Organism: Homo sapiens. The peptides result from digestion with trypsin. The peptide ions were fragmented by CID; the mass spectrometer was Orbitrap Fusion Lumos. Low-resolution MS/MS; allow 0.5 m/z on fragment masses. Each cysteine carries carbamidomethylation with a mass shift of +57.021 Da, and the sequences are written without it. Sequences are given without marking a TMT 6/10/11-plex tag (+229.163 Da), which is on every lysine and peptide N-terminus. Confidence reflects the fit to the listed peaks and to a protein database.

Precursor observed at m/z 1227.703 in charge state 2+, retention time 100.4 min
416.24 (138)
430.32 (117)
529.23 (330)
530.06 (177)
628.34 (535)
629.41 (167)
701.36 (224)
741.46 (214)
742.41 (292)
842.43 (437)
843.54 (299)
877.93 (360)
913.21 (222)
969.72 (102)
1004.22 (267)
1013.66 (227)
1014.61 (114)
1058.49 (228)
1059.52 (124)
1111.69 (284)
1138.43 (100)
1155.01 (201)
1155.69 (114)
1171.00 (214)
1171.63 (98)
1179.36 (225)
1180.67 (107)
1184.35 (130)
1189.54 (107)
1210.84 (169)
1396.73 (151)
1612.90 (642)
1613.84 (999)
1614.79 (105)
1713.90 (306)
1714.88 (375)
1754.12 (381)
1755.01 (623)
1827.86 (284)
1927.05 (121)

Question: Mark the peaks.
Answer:
430.32,y4
701.36,y7 +PSS
1058.49,y8 +K
1612.90,y13
1713.90,y14 +T
416.24,b2 +DA
529.23,b3 +L
628.34,b4 +V
741.46,b5 +L
842.43,b6 +T
1210.84,b10
1396.73,b11 +W
1754.12,b12 +K
877.93,b12++
969.72,b14++ +PS
1004.22,b15-H2O++
629.41,b4 M+1
843.54,b6 M+1
1059.52,y8 M+1
1714.88,y14 M+1

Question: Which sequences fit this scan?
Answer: DALVLTPASLWKPSSPVSQ
Confidence: very strong